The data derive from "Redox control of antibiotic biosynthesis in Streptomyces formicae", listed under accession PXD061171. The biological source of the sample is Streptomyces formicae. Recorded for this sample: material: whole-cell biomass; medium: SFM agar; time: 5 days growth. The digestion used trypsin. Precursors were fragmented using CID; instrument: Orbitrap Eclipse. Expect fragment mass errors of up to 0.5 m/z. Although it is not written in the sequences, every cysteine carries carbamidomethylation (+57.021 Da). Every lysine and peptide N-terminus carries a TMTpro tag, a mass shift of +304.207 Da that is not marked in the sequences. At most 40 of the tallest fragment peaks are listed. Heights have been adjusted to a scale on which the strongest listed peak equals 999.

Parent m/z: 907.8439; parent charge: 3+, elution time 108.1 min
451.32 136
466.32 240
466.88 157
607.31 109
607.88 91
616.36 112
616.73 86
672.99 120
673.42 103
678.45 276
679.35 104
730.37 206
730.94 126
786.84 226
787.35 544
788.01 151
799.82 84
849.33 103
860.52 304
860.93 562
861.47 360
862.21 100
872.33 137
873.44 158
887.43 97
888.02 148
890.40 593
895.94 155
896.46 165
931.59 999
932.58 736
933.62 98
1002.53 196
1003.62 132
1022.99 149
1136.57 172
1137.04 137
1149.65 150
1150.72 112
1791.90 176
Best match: ASFSNYGSILDIFAPGVNIK
ID confidence: probable, 90%
Matched intensity: 58% | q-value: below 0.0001 | Protein match: Alkaline serine exoprotease A (KY5_1576, A0A291Q560) | Residues: 315-334 | Species: Streptomyces formicae | Stretches of unproven order: A1-I9, P15-V17, N18-I19
Fragment matches: y1 451.32; y6^2 466.32; b9^2 616.36; b10^2 672.99; y3 678.45; b11^2 730.37; b12^2 787.35; b13^2 860.93; b14-H2O^2 or b14-NH3^2 887.43; b14^2 896.46; y6 931.59; y6+i 932.58; y7 1002.53; y7+i 1003.62; b17^2 1022.99; b19^2 1136.57; y8 1149.65; y8+i 1150.72